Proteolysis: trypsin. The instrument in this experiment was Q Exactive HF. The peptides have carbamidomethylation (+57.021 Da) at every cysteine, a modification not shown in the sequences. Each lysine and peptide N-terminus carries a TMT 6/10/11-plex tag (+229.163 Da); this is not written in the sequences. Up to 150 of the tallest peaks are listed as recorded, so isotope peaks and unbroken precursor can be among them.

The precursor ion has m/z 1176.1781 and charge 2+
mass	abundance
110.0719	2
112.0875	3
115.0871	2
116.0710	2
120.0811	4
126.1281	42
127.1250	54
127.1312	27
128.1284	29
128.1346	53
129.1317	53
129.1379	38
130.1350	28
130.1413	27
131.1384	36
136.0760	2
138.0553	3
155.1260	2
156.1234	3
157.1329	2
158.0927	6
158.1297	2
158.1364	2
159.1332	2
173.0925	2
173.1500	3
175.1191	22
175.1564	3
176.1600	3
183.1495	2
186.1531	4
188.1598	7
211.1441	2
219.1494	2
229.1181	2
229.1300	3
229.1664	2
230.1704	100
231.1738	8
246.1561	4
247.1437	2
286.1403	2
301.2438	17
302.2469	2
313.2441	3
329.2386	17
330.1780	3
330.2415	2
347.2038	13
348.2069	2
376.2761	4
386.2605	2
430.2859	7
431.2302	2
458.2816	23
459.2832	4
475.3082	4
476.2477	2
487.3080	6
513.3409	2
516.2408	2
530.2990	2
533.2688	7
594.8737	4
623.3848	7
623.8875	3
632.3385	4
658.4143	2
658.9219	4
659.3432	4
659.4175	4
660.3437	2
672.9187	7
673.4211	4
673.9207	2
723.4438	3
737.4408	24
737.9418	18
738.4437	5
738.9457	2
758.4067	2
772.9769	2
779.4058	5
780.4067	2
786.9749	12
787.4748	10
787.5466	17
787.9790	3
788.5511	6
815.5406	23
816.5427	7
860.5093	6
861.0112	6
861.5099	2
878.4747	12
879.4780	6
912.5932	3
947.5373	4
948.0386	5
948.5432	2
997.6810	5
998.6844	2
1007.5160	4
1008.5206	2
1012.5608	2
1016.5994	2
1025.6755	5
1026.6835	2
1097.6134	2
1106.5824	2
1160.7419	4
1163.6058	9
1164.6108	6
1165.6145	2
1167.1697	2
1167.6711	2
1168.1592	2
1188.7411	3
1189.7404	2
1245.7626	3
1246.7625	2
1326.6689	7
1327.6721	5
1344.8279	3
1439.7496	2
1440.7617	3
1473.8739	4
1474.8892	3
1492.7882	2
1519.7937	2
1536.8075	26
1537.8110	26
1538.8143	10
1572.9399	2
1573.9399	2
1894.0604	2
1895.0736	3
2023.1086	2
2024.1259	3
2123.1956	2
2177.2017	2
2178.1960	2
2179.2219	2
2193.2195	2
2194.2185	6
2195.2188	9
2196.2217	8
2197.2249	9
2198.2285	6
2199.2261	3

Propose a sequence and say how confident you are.
VEKPLYGVEVFVGETAR (high, 99%)

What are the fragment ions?
whole tag: 230.17
reporter: 127.13
reporter: 129.13
reporter: 128.13
reporter: 126.13
reporter: 129.14
reporter: 131.14
reporter: 128.13
reporter: 130.14
reporter: 127.13
reporter: 130.14
y14: 1536.81
y14 isotope: 1537.81
b9++: 737.44
b3: 815.54
b2: 458.28
y1: 175.12
b9++ isotope: 737.94
a3: 787.55
a1: 301.24
b1: 329.24
y3: 347.20
y8: 878.47
b10++: 786.97
b10++ isotope: 787.47
y14 2nd isotope: 1538.81
y11: 1163.61
whole tag isotope: 231.17
b3 isotope: 816.54
a2: 430.29
y12: 1326.67
b8++: 672.92
y5: 533.27
y8 isotope: 879.48
int(EK): 487.31
y11 isotope: 1164.61
b11++ isotope: 861.01
y1-NH3: 158.09
a3 isotope: 788.55
b11++: 860.51
b9++ 2nd isotope: 738.44
y15++ isotope: 948.04
y12 isotope: 1327.67
b5: 1025.68
y7: 779.41
a5: 997.68
y2: 246.16
y6: 632.34
b9: 1473.87
int(PLYGVE): 659.34
y15++: 947.54
a6: 1160.74
b8++ isotope: 673.42
b2 isotope: 459.28
y9: 1007.52
Imm-F: 120.08
y3-NH3: 330.18
b6: 1188.74
b10++ 2nd isotope: 787.98
b4: 912.59
b7: 1245.76
Imm-R-NH3: 112.09
b9 isotope: 1474.89
y13 isotope: 1440.76
y16 isotope: 2024.13
y2-NH3: 229.13
y15 isotope: 1895.07
b8: 1344.83
b6 isotope: 1189.74
precursor-H2O++ isotope: 1167.67
y5-NH3: 516.24
y7 isotope: 780.41
y10: 1106.58
y13: 1439.75
y9 isotope: 1008.52
y15++ 2nd isotope: 948.54
a5 isotope: 998.68
b5 isotope: 1026.68
b7 isotope: 1246.76
int(TA): 173.09
int(PLYGV): 530.30
int(VF): 247.14
int(PL-CO): 183.15
b8++ 2nd isotope: 673.92
y14-NH3: 1519.79
int(PL): 211.14
precursor-H2O++: 1167.17
Imm-Y: 136.08
y8-NH3++: 431.23
int(VE): 229.12
y4: 476.25
b10 isotope: 1573.94
b10: 1572.94
b9++ 3rd isotope: 738.95
a1 isotope: 302.25
y11 2nd isotope: 1165.61
int(VF-CO): 219.15
int(GVE): 286.14
b1 isotope: 330.24
y16: 2023.11
y3 isotope: 348.21
int(PLYGVE) isotope: 660.34
y15: 1894.06
b11++ 2nd isotope: 861.51

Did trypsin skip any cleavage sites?
It has none.

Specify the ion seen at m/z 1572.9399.
The m/z 1572.9399 peak is b10, meaning the first 10 residues (VEKPLYGVEV), charge 1+.